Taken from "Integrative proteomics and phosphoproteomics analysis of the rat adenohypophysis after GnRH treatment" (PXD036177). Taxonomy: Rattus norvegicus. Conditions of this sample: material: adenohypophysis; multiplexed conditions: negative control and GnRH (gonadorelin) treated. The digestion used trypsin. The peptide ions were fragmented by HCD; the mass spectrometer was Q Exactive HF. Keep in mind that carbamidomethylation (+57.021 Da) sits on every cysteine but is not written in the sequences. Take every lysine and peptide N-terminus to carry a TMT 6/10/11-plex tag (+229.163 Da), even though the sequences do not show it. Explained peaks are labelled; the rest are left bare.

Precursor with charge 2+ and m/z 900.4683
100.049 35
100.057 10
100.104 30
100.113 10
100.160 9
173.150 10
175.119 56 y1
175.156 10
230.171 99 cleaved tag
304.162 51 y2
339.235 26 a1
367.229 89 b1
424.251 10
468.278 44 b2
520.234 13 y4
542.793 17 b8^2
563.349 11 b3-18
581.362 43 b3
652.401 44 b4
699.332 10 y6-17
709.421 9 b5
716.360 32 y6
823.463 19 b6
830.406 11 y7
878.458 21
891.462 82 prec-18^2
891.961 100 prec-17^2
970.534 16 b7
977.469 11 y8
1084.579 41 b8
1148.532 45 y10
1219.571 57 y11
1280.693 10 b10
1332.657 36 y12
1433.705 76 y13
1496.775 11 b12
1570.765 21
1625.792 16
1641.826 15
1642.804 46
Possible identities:
1. HTLAGNFNPVSEER (almost certain, 99%)
Calculated mass: 1798.9165 Da | Mass error: +3.1 ppm | Explained intensity: 81% | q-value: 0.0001 | Measured neutral mass: 1798.922 Da